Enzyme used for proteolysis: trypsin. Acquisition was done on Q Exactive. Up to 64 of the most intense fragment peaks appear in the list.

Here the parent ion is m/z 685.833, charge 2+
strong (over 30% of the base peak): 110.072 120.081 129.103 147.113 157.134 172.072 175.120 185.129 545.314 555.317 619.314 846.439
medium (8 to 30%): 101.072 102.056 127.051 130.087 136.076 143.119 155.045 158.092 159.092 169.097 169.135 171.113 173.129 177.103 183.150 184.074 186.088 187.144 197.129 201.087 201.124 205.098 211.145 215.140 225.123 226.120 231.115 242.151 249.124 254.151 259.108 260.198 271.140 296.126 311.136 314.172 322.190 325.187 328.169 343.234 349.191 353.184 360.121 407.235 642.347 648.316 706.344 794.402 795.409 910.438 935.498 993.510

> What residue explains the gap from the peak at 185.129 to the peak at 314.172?
The residue mass of glutamate (E) is 129.043, which matches the gap of 129.043.

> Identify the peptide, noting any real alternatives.
LAEFGFSPDM[+15.9949]IK (0.99)

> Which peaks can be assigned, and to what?
* 102.056 = immonium E
* 120.081 = immonium F
* 129.103 = y1-H2O
* 130.087 = y1-NH3
* 147.113 = y1
* 157.134 = a2
* 185.129 = b2
* 260.198 = y2
* 314.172 = b3
* 343.234 = y3-CH4SO
* 360.121 = internal-PDM[+15.9949]
* 407.235 = y3
* 555.317 = y5-CH4SO
* 619.314 = y5
* 642.347 = y6-CH4SO
* 706.344 = y6
* 846.439 = y8-CH4SO
* 910.438 = y8
* 993.510 = y9-CH4SO

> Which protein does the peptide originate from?
Elongation factor 3 (NCU07922, Q7S9Z6), residues 539 to 550.

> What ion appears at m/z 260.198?
The ion at m/z 260.198 is y2, corresponding to the last 2 residues (IK), charge 1+.

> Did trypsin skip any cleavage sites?
No site was missed.

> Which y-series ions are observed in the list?
y1, y2, y3, y5, y6 and y8.